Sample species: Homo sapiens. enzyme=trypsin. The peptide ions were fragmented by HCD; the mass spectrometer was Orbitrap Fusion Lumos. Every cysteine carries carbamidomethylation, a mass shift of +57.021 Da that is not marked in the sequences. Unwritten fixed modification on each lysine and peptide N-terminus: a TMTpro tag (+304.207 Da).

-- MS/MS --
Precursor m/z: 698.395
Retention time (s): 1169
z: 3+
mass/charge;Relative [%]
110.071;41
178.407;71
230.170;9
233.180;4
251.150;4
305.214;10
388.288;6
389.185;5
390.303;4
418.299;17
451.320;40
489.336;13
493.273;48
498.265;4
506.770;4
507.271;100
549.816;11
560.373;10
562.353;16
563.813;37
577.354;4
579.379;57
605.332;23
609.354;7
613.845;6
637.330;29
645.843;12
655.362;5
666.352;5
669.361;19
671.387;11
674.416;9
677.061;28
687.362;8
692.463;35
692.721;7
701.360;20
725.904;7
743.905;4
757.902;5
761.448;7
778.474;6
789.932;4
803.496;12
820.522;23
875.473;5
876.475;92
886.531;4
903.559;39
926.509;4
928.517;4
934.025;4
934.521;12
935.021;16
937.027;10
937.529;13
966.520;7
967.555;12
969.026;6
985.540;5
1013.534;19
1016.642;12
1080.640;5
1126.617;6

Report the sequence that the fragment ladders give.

The precursor has m/z 698.395 and charge 3+, which gives a neutral mass of 2092.163 Da.

y-ion ladder, read starting at the C-terminus, from H2O plus a proton (19.018):
y1 451.320: +432.302 = K(+304.21)
y2 579.379: +128.059 = Q
y3 692.463: +113.084 = L/I
y4 820.522: +128.059 = Q
y5 967.555: +147.033 = M(+15.99)
y6 1080.640: +113.085 = L/I
What remains between the final y ion and the whole peptide (MH+)? 1012.53 = an open gap

The b-ion series, read from the N-terminus, with a start of 1.007 (one proton):
b1 418.299: +417.292 = L/I with the terminal +304.21
b2 489.336: +71.037 = A
b3 560.373: +71.037 = A
b4 674.416: +114.043 = N
b5 761.448: +87.032 = S
b6 876.475: +115.027 = D
b7 1013.534: +137.059 = H
b8 1126.617: +113.083 = L/I

The peptide assignment is LAANSDHLM(+15.99)QIQK, for which the calculated mass is 2092.160 Da. Caveat: nothing in these steps tells L from I.

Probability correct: 99%
What each peak is: b7++ = 507.271, b6 = 876.475, y2 = 579.379, immonium H = 110.071, y1 = 451.320, y5-CH4SO = 903.559, b8++ = 563.813, y3 = 692.463, b9++ = 637.330, precursor-CH4SO+++ = 677.061, y4 = 820.522, b10++ = 701.360, b7 = 1013.534, b1 = 418.299, y2-NH3 = 562.353, b2 = 489.336, y6-CH4SO = 1016.642, y5 = 967.555, y4-NH3 = 803.496, b3 = 560.373, whole tag = 305.214, b4 = 674.416, b5 = 761.448, y7++ = 609.354, precursor-NH3+++ = 692.721, b8 = 1126.617, int. LM(+15.99)Q = 389.185, b11++ = 757.902, a7 = 985.540, y6 = 1080.640, b7-H2O++ = 498.265, y7-CH4SO++ = 577.354, a1 = 390.303, int. HL = 251.150